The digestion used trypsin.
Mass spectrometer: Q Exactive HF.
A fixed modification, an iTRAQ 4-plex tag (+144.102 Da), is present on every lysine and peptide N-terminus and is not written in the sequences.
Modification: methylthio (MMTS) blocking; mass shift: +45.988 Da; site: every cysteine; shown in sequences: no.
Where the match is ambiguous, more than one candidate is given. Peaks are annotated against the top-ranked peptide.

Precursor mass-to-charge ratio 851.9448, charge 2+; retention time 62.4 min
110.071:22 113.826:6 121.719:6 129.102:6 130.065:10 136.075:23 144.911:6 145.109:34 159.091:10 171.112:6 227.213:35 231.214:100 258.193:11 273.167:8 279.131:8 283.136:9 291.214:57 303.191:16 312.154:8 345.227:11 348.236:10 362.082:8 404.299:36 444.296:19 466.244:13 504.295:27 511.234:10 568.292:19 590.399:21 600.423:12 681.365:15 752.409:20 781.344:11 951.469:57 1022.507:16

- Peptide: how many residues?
  The peptide is 12 residues long.

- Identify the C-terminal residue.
  Lysine, written K.

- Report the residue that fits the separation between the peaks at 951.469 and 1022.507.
  The interval measures 71.038 and matches alanine (A), residue mass 71.037.

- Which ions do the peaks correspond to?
  imm(Y) = 136.075 | intact tag = 145.109 | b1+ = 258.193 | y1+ = 291.214 | internal PCD = 362.082 | y2+ = 404.299 | b3-CH4SO+ = 504.295 | b3+ = 568.292 | y4+ = 590.399 | b4+ = 681.365 | b5+ = 752.409 | y7+ = 951.469 | y8+ = 1022.507

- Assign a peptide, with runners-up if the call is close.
  * LYM[Oxidation]LAPCDSVIK | secure, 99%

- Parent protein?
  Bifunctional inhibitor/plant lipid transfer protein/seed storage helical domain-containing protein (TRITD_2Av1G280980, A0A9R1P7K8, Triticum turgidum), residues 32 to 43.